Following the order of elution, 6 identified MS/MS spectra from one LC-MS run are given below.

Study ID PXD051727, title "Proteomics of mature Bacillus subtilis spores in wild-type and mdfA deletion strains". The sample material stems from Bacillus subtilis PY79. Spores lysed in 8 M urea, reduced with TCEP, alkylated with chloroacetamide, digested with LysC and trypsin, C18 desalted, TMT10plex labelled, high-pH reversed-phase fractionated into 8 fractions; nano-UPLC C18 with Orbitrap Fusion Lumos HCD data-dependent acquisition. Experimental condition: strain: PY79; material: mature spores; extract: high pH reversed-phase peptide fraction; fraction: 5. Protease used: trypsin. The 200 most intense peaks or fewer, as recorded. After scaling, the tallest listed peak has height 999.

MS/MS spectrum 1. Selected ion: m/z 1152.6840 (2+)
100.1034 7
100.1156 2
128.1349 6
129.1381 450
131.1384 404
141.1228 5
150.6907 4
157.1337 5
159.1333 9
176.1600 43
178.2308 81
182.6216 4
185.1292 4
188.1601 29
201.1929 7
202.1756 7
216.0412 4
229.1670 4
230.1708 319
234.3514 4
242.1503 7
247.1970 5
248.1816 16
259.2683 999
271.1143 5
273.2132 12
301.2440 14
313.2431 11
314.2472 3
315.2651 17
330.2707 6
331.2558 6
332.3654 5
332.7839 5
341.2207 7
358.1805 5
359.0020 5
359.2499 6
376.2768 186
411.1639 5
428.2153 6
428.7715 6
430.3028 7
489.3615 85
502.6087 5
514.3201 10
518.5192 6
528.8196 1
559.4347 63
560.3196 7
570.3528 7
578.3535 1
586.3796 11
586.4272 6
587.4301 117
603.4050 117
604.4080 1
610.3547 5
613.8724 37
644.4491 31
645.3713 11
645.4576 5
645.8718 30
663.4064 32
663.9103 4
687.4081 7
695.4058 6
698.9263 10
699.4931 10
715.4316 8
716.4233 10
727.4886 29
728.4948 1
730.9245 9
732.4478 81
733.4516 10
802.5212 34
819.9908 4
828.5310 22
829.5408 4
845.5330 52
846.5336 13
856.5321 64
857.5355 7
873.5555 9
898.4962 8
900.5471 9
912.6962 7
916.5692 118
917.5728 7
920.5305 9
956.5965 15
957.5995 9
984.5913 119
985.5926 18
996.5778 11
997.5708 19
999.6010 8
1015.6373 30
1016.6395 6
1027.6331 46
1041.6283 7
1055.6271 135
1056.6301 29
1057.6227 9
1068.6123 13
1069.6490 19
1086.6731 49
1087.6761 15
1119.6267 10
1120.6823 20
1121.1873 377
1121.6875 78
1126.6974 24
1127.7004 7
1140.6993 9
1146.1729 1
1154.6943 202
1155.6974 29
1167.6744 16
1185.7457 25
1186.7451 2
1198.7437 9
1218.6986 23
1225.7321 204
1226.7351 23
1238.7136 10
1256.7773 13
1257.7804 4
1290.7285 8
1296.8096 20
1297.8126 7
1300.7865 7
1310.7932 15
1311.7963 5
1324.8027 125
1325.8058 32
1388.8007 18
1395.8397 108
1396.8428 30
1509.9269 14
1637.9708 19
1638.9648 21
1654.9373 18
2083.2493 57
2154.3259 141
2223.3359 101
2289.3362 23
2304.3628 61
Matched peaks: 128.1349 is tag reporter, 129.1381 is tag reporter, 131.1384 is tag reporter, 230.1708 is intact tag, 242.1503 is internal-AVA, 341.2207 is internal-AVAV, 359.2499 is y1-NH3, 376.2768 is y1, 428.2153 is internal-EQAV, 489.3615 is y2, 559.4347 is a1, 586.3796 is y3-NH3, 587.4301 is b1, 603.4050 is y3, 604.4080 is y3+i, 644.4491 is b2, 645.3713 is b8^2, 645.4576 is b2+i, 727.4886 is b3-CH4SO, 728.4948 is b3-CH4SO+i, 732.4478 is y4, 733.4516 is y4+i, 845.5330 is y5, 846.5336 is y5+i, 856.5321 is b4-CH4SO, 857.5355 is b4-CH4SO+i, 916.5692 is y6, 917.5728 is y6+i, 920.5305 is b4, 984.5913 is b5-CH4SO, 985.5926 is b5-CH4SO+i, 1015.6373 is y7, 1016.6395 is y7+i, 1055.6271 is b6-CH4SO, 1056.6301 is b6-CH4SO+i, 1069.6490 is y8-NH3, 1086.6731 is y8, 1087.6761 is y8+i, 1119.6267 is b6, 1120.6823 is prec-CH4SO^2, 1154.6943 is b7-CH4SO, 1155.6974 is b7-CH4SO+i, 1185.7457 is y9, 1186.7451 is y9+i, 1218.6986 is b7, 1225.7321 is b8-CH4SO, 1226.7351 is b8-CH4SO+i, 1256.7773 is y10, 1257.7804 is y10+i, 1324.8027 is b9-CH4SO, 1325.8058 is b9-CH4SO+i, 1388.8007 is b9, 1395.8397 is b10-CH4SO, 1396.8428 is b10-CH4SO+i, 1637.9708 is b12-CH4SO, 1638.9648 is b12-CH4SO+i, 2304.3628 is prec
Peptide: [TMT6plex]-K[TMT6plex]GM[Oxidation]EQAVAVAIENLK[TMT6plex]
P(correct): 0.99
Modified residues: a TMT 6/10/11-plex tag on the N-terminus, a TMT 6/10/11-plex tag on K1, oxidation on M3 and a TMT 6/10/11-plex tag on K15
Cleavages seen: 13 of 14
Residues whose order the peaks leave open: M3-E4

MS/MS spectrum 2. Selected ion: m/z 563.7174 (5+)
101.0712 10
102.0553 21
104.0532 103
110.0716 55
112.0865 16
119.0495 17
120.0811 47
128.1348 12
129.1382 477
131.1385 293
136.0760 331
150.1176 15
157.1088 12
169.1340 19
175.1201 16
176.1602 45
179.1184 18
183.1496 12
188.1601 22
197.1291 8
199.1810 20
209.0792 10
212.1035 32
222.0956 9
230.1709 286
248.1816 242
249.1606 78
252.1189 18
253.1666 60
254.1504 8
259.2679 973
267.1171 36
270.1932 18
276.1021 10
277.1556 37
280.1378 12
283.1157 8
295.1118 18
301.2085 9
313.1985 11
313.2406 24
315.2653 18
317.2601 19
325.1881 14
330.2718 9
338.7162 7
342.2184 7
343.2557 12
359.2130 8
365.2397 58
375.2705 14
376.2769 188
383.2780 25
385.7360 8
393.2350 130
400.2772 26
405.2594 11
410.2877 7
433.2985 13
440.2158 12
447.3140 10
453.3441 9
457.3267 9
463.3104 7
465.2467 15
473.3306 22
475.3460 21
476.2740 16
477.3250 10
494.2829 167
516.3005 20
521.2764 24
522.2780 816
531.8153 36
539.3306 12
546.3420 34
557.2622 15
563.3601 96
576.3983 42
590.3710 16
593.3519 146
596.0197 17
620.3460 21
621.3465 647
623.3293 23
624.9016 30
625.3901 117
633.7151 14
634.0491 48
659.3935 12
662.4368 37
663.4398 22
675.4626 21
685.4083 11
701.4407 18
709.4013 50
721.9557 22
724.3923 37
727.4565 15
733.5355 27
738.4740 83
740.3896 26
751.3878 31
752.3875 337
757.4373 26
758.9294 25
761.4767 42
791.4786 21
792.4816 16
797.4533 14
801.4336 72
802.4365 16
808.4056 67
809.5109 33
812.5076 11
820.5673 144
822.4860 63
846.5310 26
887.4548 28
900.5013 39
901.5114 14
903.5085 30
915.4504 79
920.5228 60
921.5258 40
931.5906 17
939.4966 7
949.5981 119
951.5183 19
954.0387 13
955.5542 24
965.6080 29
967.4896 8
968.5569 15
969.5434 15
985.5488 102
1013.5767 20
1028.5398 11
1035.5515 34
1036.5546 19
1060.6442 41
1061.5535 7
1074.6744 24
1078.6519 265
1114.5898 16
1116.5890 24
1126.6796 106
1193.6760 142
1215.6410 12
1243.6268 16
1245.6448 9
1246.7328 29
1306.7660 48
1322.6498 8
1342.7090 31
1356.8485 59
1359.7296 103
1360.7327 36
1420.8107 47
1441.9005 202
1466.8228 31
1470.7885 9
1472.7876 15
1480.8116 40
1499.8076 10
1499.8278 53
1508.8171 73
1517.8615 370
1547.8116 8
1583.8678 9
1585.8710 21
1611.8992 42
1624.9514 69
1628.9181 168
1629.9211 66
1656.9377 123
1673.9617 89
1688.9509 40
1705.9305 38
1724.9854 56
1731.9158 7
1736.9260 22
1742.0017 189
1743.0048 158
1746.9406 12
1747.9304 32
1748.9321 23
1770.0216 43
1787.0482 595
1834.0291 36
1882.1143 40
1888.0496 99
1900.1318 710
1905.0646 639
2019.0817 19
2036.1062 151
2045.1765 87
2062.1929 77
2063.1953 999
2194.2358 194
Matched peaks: 102.0553 is imm. E, 104.0532 is imm. M, 112.0865 is imm. R-NH3, 128.1348 is tag reporter, 129.1382 is tag reporter, 131.1385 is tag reporter, 136.0760 is imm. Y, 212.1035 is internal-PN, 230.1709 is intact tag, 249.1606 is internal-YI-CO, 267.1171 is internal-MY-CO, 270.1932 is internal-IR, 277.1556 is internal-YI, 295.1118 is internal-MY, 325.1881 is internal-PNI, 365.2397 is a1, 376.2769 is y1, 383.2780 is internal-IIR, 393.2350 is b1, 440.2158 is internal-PNID, 494.2829 is a2, 522.2780 is b2, 546.3420 is internal-YIIR, 593.3519 is a3, 621.3465 is b3, 634.0491 is y12^3, 724.3923 is a4, 733.5355 is y2, 752.3875 is b4, 820.5673 is y3, 887.4548 is a5, 915.4504 is b5, 1028.5398 is b6, 1060.6442 is y5-H2O, 1078.6519 is y5, 1193.6760 is y6, 1306.7660 is y7, 1420.8107 is y8, 1508.8171 is b10, 1517.8615 is y9, 1656.9377 is y10-NH3, 1673.9617 is y10, 1736.9260 is b12, 1770.0216 is y11-NH3, 1787.0482 is y11, 1882.1143 is y12-H2O, 1900.1318 is y12, 2045.1765 is y13-H2O, 2063.1953 is y13, 2194.2358 is y14
Peptide: [TMT6plex]-YEVMYIIRPNIDEESK[TMT6plex]K[TMT6plex]
P(correct): 0.99
Modified residues: a TMT 6/10/11-plex tag on the N-terminus, a TMT 6/10/11-plex tag on K16 and a TMT 6/10/11-plex tag on K17
Cleavages seen: 15 of 16
Taxon: Bacillus subtilis
Residues whose order the peaks leave open: none

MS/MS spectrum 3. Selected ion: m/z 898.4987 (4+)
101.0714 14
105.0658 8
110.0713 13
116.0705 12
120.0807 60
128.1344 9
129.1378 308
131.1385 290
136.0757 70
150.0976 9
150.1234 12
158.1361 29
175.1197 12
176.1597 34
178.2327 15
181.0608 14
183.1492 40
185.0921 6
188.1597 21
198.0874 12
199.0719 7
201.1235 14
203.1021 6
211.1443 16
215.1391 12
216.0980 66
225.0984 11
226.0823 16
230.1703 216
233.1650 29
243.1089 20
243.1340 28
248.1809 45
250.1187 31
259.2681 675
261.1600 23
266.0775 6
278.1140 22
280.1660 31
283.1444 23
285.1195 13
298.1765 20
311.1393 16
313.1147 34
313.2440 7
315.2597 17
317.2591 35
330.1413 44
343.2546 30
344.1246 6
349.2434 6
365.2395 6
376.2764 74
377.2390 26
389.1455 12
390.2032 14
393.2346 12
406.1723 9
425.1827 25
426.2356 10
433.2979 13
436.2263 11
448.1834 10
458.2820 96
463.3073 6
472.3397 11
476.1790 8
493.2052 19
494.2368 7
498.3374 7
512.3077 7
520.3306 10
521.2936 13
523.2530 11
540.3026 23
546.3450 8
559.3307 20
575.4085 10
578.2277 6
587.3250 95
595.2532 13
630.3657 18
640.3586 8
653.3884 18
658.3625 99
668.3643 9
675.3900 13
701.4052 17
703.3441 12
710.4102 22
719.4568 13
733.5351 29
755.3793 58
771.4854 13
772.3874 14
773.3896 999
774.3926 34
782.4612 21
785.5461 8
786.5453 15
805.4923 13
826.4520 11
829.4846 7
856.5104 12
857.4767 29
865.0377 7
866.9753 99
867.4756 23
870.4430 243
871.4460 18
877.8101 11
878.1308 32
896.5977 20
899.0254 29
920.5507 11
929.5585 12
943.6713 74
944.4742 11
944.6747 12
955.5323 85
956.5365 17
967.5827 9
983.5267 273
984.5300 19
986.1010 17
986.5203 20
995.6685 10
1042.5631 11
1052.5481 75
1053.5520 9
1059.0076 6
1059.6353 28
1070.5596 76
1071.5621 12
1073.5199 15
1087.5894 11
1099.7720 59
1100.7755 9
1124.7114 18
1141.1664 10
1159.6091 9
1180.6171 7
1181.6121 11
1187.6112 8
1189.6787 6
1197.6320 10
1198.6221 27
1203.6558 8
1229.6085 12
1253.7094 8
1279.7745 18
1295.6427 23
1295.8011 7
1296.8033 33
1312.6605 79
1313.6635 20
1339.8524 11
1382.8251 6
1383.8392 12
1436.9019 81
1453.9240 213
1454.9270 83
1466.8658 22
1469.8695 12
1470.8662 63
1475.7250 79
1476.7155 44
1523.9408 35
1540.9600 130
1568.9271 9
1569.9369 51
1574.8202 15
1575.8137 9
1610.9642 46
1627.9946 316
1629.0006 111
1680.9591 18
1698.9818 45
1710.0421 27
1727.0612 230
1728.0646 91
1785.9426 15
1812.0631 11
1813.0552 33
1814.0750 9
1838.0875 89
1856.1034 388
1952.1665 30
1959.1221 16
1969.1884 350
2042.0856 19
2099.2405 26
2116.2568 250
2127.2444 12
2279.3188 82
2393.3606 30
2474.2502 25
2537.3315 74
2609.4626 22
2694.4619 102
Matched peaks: 101.0714 is imm. Q, 120.0807 is imm. F, 128.1344 is tag reporter, 129.1378 is tag reporter, 131.1385 is tag reporter, 136.0757 is imm. Y, 183.1492 is internal-PI-CO, 185.0921 is internal-SP, 198.0874 is internal-SQ-H2O, 201.1235 is internal-IS, 211.1443 is internal-PI, 215.1391 is internal-LE-CO, 216.0980 is internal-SQ, 230.1703 is intact tag, 233.1650 is internal-FL-CO, 243.1089 is internal-QN, 243.1340 is internal-LE, 250.1187 is internal-NY-CO, 261.1600 is internal-FL, 278.1140 is internal-NY, 280.1660 is internal-PIS-H2O, 283.1444 is internal-YF-CO, 298.1765 is internal-PIS, 311.1393 is internal-YF, 315.2597 is a1, 330.1413 is internal-SQN, 343.2546 is b1, 376.2764 is y1, 390.2032 is internal-FLE, 406.1723 is internal-QNY, 425.1827 is internal-NYF, 426.2356 is internal-PISQ, 458.2820 is b2, 472.3397 is y4^2, 493.2052 is internal-SQNY, 559.3307 is a3, 587.3250 is b3, 630.3657 is a4, 658.3625 is b4, 703.3441 is internal-PISQNY, 733.5351 is y2, 755.3793 is b5-H2O, 773.3896 is b5, 774.3926 is b5+i, 805.4923 is y11-H2O^2, 870.4430 is b6, 871.4460 is b6+i, 943.6713 is y4, 944.6747 is y4+i, 955.5323 is a7, 956.5365 is a7+i, 983.5267 is b7, 984.5300 is b7+i, 1042.5631 is a8, 1052.5481 is b8-H2O, 1053.5520 is b8-H2O+i, 1070.5596 is b8, 1071.5621 is b8+i, 1099.7720 is y5, 1100.7755 is y5+i, 1180.6171 is b9-H2O, 1198.6221 is b9, 1295.6427 is b10-NH3, 1312.6605 is b10, 1313.6635 is b10+i, 1339.8524 is y8-NH3, 1436.9019 is y9-NH3, 1453.9240 is y9, 1454.9270 is y9+i, 1475.7250 is b11, 1523.9408 is y10-NH3, 1540.9600 is y10, 1610.9642 is y11-NH3, 1627.9946 is y11, 1629.0006 is y11+i, 1710.0421 is y12-NH3, 1727.0612 is y12, 1728.0646 is y12+i, 1838.0875 is y13-H2O, 1856.1034 is y13, 1952.1665 is y14-NH3, 1969.1884 is y14, 2099.2405 is y15-NH3, 2116.2568 is y15, 2279.3188 is y16, 2393.3606 is y17
Peptide: [TMT6plex]-LDEADPISQNYFLEVSSPGAERPLK[TMT6plex]K[TMT6plex]
P(correct): 0.99
Modified residues: a TMT 6/10/11-plex tag on the N-terminus, a TMT 6/10/11-plex tag on K25 and a TMT 6/10/11-plex tag on K26
Cleavages seen: 21 of 25
Taxon: Bacillus subtilis
Residues whose order the peaks leave open: P18-E21, P23-L24

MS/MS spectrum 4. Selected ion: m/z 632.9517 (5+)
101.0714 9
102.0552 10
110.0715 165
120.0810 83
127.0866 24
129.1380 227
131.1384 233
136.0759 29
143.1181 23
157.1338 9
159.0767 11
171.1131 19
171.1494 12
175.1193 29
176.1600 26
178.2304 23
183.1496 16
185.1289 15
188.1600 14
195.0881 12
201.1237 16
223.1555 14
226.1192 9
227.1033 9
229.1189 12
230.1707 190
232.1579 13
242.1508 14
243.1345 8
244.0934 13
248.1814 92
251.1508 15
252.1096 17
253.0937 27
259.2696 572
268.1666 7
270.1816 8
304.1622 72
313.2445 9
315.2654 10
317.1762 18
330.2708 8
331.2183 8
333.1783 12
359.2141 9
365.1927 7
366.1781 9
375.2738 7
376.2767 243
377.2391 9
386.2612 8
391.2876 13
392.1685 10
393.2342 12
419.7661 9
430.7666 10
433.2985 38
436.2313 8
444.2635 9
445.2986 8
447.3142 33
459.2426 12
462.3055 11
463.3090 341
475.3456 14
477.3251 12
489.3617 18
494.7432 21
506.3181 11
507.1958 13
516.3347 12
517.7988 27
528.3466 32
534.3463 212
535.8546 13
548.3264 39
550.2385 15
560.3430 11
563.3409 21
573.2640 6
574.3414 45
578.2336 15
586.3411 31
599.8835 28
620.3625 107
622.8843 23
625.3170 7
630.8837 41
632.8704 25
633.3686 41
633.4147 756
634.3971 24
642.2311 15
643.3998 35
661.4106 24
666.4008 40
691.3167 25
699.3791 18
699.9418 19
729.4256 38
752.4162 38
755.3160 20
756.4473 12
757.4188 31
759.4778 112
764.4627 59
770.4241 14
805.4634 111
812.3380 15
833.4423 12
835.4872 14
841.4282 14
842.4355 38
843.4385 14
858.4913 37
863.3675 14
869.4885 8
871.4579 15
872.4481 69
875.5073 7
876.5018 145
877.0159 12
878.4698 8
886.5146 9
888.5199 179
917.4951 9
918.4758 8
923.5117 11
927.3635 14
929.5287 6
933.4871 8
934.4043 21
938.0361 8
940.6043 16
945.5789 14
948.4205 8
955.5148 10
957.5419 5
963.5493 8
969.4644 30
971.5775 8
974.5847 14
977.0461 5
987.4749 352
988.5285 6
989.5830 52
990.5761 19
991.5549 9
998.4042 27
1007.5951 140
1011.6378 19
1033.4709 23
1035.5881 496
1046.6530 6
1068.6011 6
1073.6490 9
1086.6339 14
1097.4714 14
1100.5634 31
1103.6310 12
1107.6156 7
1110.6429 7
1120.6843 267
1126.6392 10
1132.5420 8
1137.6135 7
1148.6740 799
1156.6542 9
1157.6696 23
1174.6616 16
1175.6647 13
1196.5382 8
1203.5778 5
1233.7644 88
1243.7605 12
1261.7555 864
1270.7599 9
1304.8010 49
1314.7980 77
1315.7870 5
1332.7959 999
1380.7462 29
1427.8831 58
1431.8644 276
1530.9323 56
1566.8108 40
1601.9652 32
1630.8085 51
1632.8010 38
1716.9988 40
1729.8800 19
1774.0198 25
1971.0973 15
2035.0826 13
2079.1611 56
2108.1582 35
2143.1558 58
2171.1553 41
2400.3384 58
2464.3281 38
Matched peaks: 102.0552 is imm. E, 110.0715 is imm. H, 120.0810 is imm. F, 129.1380 is tag reporter, 131.1384 is tag reporter, 143.1181 is internal-AV-CO, 157.1338 is internal-LA-CO, 159.0767 is internal-AS, 171.1131 is internal-AV, 185.1289 is internal-LA, 195.0881 is internal-GH, 223.1555 is y2-H2O^2, 230.1707 is intact tag, 232.1579 is y2^2, 242.1508 is internal-LAG, 244.0934 is internal-ADG, 251.1508 is internal-HL, 252.1096 is internal-GGH, 270.1816 is internal-AVV, 365.1927 is internal-GGHL, 376.2767 is y1, 445.2986 is y2-H2O, 463.3090 is y2, 516.3347 is y3-H2O, 534.3463 is y3, 759.4778 is b3, 805.4634 is y6, 858.4913 is y7-H2O, 876.5018 is y7, 888.5199 is b4, 971.5775 is y8-H2O, 989.5830 is y8, 1007.5951 is a5, 1035.5881 is b5, 1120.6843 is a6, 1126.6392 is y9, 1148.6740 is b6, 1233.7644 is a7, 1261.7555 is b7, 1304.8010 is a8, 1332.7959 is b8, 1380.7462 is y13-CH4SO, 1431.8644 is b9, 1530.9323 is b10, 1566.8108 is y15-CH4SO, 1601.9652 is b11, 1630.8085 is y15, 1716.9988 is b12, 1729.8800 is y16, 1774.0198 is b13, 1971.0973 is b16-CH4SO, 2035.0826 is b16, 2108.1582 is y20-H2O, 2464.3281 is b21-CH4SO
Peptide: [TMT6plex]-GK[TMT6plex]DEFILAVVADGM[Oxidation]GGHLAGDVASK[TMT6plex]
P(correct): 0.99
Modified residues: a TMT 6/10/11-plex tag on the N-terminus, a TMT 6/10/11-plex tag on K2, oxidation on M14 and a TMT 6/10/11-plex tag on K25
Cleavages seen: 18 of 24
Taxon: Bacillus subtilis
Residues whose order the peaks leave open: G1-D3, M14-G16, G20-V22

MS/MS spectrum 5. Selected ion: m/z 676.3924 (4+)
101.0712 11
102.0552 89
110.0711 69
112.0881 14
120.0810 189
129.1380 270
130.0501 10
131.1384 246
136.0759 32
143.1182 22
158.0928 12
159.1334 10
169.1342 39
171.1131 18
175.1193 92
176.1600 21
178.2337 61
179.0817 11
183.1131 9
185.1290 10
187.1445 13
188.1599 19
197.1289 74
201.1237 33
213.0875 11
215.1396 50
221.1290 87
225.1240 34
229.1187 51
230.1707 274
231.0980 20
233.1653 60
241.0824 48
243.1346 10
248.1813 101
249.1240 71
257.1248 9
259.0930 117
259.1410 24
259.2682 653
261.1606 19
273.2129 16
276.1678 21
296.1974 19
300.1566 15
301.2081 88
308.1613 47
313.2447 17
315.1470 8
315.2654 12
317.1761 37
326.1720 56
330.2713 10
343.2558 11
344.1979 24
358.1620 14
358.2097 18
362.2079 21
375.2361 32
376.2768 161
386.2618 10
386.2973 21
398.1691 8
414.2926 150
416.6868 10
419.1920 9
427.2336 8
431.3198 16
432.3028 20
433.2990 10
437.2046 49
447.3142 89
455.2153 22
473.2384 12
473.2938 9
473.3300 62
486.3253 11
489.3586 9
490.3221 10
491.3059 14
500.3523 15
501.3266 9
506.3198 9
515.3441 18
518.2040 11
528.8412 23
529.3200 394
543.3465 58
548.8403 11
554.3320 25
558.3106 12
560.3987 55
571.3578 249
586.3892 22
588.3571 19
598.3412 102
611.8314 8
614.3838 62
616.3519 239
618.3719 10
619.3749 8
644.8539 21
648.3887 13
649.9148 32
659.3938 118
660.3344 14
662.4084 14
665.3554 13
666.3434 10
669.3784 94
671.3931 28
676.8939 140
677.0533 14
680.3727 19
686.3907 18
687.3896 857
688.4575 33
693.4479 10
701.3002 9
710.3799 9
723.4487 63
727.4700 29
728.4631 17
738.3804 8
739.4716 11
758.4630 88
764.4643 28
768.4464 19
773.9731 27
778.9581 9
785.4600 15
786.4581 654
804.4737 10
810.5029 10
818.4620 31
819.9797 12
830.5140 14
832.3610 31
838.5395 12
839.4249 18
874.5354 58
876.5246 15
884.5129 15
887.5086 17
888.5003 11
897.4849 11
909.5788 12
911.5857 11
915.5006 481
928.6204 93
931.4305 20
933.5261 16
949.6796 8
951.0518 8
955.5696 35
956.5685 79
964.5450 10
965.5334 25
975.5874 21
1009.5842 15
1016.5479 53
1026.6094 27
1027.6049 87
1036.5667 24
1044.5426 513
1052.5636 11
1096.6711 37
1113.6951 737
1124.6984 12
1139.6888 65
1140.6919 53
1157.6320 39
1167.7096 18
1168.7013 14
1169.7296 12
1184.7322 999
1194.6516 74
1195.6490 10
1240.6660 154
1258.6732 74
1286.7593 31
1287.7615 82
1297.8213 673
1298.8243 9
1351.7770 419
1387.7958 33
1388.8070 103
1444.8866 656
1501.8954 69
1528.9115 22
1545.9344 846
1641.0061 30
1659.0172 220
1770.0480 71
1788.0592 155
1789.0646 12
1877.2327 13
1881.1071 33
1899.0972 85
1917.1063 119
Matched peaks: 101.0712 is imm. Q, 102.0552 is imm. E, 112.0881 is imm. R-NH3, 120.0810 is imm. F, 129.1380 is tag reporter, 131.1384 is tag reporter, 143.1182 is internal-AV-CO, 158.0928 is y1-NH3, 169.1342 is internal-PV-CO, 171.1131 is internal-AV, 175.1193 is y1, 183.1131 is internal-VT-H2O, 185.1290 is internal-IA, 187.1445 is internal-LT-CO, 197.1289 is internal-PV, 201.1237 is internal-VT, 215.1396 is internal-LT, 221.1290 is internal-TF-CO, 225.1240 is internal-EL-H2O, 229.1187 is internal-ID, 230.1707 is intact tag, 231.0980 is internal-EE-CO, 233.1653 is internal-FI-CO, 241.0824 is internal-EE-H2O, 243.1346 is internal-EL, 249.1240 is internal-TF, 257.1248 is internal-AGQ, 259.0930 is internal-EE, 259.1410 is y2-NH3, 261.1606 is internal-FI, 273.2129 is a1, 276.1678 is y2, 296.1974 is internal-PVV, 300.1566 is internal-AVE, 301.2081 is b1, 344.1979 is internal-LTF-H2O, 358.1620 is internal-VEE, 358.2097 is y3-NH3, 362.2079 is internal-LTF, 375.2361 is y3, 386.2973 is a2, 414.2926 is b2, 486.3253 is internal-QK[TMT6plex], 501.3266 is a3, 528.8412 is y7^2, 529.3200 is b3, 543.3465 is internal-GQK[TMT6plex], 548.8403 is y8-NH3^2, 554.3320 is y5-NH3, 571.3578 is y5, 588.3571 is a4, 598.3412 is b4-H2O, 614.3838 is internal-AGQK[TMT6plex], 616.3519 is b4, 659.3938 is a5, 669.3784 is b5-H2O, 687.3896 is b5, 758.4630 is a6, 764.4643 is y12-H2O^2, 768.4464 is b6-H2O, 786.4581 is b6, 887.5086 is a7, 897.4849 is b7-H2O, 911.5857 is y6-NH3, 915.5006 is b7, 928.6204 is y6, 1016.5479 is a8, 1044.5426 is b8, 1096.6711 is y8-NH3, 1113.6951 is y8, 1157.6320 is b9, 1167.7096 is y9-NH3, 1184.7322 is y9, 1240.6660 is b10-H2O, 1258.6732 is b10, 1297.8213 is y10, 1298.8243 is y10+i, 1351.7770 is prec^2, 1444.8866 is y11, 1528.9115 is y12-NH3, 1545.9344 is y12, 1641.0061 is y13-H2O, 1659.0172 is y13, 1770.0480 is y14-H2O, 1788.0592 is y14, 1789.0646 is y14+i, 1899.0972 is y15-H2O, 1917.1063 is y15
Peptide: [TMT6plex]-AIDSAVEELTFIAGQK[TMT6plex]PVVTR
P(correct): 0.99
Modified residues: a TMT 6/10/11-plex tag on the N-terminus and a TMT 6/10/11-plex tag on K16
Cleavages seen: 19 of 20
Taxon: Bacillus subtilis
Residues whose order the peaks leave open: P17-V18

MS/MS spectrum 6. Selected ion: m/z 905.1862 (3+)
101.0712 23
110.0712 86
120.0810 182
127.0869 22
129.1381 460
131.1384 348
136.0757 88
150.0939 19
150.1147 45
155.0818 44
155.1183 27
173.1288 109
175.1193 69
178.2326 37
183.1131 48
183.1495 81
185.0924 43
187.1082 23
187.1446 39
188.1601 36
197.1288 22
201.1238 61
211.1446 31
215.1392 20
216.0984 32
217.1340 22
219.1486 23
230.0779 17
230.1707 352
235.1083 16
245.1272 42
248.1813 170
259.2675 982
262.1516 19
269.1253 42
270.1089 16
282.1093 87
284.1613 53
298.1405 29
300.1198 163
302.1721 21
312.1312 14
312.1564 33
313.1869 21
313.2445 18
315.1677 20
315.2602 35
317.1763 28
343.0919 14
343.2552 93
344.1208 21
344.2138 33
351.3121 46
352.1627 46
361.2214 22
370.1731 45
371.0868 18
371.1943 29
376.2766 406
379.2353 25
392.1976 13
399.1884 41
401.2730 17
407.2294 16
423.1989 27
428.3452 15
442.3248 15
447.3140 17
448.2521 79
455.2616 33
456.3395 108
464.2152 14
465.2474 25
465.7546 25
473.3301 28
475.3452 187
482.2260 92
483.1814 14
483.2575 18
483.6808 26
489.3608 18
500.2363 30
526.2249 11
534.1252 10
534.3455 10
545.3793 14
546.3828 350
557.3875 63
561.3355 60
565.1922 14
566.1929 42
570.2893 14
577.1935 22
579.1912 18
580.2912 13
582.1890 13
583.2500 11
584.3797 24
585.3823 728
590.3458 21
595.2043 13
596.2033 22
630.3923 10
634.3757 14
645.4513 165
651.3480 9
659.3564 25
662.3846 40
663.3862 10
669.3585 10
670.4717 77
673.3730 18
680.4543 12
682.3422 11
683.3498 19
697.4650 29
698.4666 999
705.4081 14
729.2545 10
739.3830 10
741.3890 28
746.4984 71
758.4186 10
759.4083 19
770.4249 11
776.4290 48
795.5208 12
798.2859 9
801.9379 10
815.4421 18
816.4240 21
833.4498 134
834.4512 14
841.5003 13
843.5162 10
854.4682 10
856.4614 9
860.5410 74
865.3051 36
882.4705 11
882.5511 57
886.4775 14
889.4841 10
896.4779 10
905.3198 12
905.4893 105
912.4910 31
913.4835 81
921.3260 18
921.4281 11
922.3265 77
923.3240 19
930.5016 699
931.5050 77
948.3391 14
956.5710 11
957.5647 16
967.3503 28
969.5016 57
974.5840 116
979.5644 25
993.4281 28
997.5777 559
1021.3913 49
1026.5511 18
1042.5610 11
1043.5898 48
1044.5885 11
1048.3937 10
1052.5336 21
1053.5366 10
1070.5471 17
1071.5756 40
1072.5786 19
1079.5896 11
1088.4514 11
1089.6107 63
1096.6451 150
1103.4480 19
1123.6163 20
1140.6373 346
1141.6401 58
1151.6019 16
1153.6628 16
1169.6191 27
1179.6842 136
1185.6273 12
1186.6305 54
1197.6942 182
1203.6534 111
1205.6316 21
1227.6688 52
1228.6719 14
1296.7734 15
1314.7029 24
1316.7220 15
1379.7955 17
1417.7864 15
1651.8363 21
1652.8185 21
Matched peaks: 129.1381 is tag reporter, 131.1384 is tag reporter, 173.1288 is internal-VT-CO, 183.1131 is internal-VT-H2O, 183.1495 is internal-IP-CO, 185.0924 is internal-PS, 187.1446 is internal-TL-CO, 197.1288 is internal-TL-H2O, 201.1238 is internal-VT, 211.1446 is internal-IP, 215.1392 is internal-TL, 216.0984 is internal-NT, 230.0779 is internal-ND, 230.1707 is intact tag, 282.1093 is internal-PSD-H2O, 284.1613 is internal-TVT-H2O, 300.1198 is internal-PSD, 302.1721 is internal-TVT, 315.1677 is internal-NTV, 315.2602 is a1, 343.2552 is b1, 344.1208 is internal-NDN, 376.2766 is y1, 399.1884 is internal-PSDV, 428.3452 is a2, 456.3395 is b2, 475.3452 is y2, 500.2363 is internal-PSDVT, 546.3828 is y3, 557.3875 is a3, 585.3823 is b3, 645.4513 is y4, 670.4717 is a4, 680.4543 is b4-H2O, 698.4666 is b4, 746.4984 is y5, 795.5208 is b5, 843.5162 is y6-NH3, 860.5410 is y6, 882.5511 is b6, 956.5710 is y7-H2O, 957.5647 is y7-NH3, 974.5840 is y7, 979.5644 is b7-H2O, 997.5777 is b7, 1089.6107 is y8, 1096.6451 is b8, 1179.6842 is b9-H2O, 1186.6305 is y9-NH3, 1197.6942 is b9, 1203.6534 is y9, 1296.7734 is b10, 1379.7955 is b11-H2O, 1417.7864 is y11
Peptide: [TMT6plex]-LLEIPSDVTVTLNDNNTVAVK[TMT6plex]
P(correct): 0.99
Modified residues: a TMT 6/10/11-plex tag on the N-terminus and a TMT 6/10/11-plex tag on K21
Cleavages seen: 19 of 20
Taxon: Bacillus subtilis
Residues whose order the peaks leave open: T11-L12